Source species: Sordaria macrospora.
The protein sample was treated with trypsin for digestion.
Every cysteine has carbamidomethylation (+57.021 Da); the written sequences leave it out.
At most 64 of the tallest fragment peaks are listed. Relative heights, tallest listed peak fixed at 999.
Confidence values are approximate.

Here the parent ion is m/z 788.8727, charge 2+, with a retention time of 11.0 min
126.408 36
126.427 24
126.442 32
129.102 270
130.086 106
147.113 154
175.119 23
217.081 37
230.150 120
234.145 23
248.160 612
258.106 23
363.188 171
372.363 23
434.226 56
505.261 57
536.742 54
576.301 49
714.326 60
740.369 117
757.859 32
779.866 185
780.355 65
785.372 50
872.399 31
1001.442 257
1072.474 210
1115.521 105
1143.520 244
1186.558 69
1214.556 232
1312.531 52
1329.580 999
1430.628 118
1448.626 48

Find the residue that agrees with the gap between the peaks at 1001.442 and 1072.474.
gap=71.032; residue=alanine (A); residue mass=71.037

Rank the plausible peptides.
  RWQNEASEAAAN(+0.98)TK - high, 99%

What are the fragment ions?
129.102 y1-H2O, 130.086 y1-NH3, 147.113 y1, 217.081 int(SE), 230.150 y2-H2O, 248.160 y2, 258.106 int(AAN(+0.98)), 363.188 y3, 434.226 y4, 505.261 y5, 536.742 b9++, 576.301 y6, 714.326 b5, 779.866 prec-H2O++, 780.355 prec-NH3++, 785.372 b6, 872.399 b7, 1001.442 b8, 1072.474 b9, 1115.521 a10, 1143.520 b10, 1186.558 a11, 1214.556 b11, 1329.580 b12, 1430.628 b13

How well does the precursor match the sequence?
The theoretical m/z is 788.8712, which gives an error of +2.0 ppm.

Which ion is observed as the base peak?
The ion b12 gives the peak at m/z 1329.580; it corresponds to the first 12 residues (RWQNEASEAAAN), charge 1+.

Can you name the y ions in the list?
y1, y2, y3, y4, y5 and y6.